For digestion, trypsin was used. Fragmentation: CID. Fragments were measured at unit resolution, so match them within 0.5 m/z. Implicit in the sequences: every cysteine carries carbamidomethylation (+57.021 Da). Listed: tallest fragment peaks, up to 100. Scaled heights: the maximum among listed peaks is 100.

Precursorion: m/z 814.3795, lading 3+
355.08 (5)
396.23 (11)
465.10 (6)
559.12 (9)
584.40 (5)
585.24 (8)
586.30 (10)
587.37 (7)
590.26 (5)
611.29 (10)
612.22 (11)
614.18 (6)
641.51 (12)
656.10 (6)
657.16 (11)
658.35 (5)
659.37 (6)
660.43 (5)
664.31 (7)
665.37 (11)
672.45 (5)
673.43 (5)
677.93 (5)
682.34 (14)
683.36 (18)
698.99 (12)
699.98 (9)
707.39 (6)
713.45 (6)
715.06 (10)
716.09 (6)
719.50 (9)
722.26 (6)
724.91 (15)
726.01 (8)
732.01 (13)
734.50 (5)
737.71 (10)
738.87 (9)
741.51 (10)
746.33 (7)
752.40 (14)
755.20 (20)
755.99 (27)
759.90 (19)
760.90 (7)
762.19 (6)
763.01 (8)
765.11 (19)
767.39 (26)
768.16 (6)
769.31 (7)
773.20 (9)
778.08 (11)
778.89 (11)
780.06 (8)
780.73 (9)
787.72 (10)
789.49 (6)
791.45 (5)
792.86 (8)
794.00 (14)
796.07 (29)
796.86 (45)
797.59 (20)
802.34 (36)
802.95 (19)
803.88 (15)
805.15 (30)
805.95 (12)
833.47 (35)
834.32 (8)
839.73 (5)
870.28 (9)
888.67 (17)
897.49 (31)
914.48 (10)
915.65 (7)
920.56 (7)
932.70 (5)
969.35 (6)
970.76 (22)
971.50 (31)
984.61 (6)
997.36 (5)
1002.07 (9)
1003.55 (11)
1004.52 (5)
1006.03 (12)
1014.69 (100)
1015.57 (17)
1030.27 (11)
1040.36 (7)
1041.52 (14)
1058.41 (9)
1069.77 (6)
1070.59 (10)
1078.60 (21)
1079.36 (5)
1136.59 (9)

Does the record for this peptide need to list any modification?
None.

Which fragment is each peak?
y5 590.26, y11^2 641.51, y12^2 698.99, y14^2 805.15, y16^2 897.49, y18^2 1014.69, y19^2 1078.60, b16^2 870.28, b4-H2O 396.23, b9-H2O 914.48, b14^2 or y13^2 755.20, b8 or y15^2 833.47, b9-H2O isotope 915.65

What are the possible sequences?
EGVQSFQGVLDGKYDDISEHAF, probability 0.99